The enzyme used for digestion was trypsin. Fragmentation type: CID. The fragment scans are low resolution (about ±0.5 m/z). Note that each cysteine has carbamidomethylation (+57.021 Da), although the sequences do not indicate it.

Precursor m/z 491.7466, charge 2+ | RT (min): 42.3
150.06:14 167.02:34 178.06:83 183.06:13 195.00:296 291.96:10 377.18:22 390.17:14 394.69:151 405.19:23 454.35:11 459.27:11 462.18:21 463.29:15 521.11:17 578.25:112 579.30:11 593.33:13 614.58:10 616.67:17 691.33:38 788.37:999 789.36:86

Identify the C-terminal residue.
That is arginine (R).

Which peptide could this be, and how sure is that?
GHPIGMSGAR (confidence 99%)

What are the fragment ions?
y4+ 390.17
y6+ 578.25
y7+ 691.33
y8+ 788.37
y8++ 394.69
b2+ 195.00
b4+ 405.19
b5+ 462.18
b2-NH3+ 178.06
a2+ 167.02
a4+ 377.18
y6+ isotope 579.30
y8+ isotope 789.36

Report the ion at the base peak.
At m/z 788.37: y8+, corresponding to the last 8 residues (PIGMSGAR), charge 1+.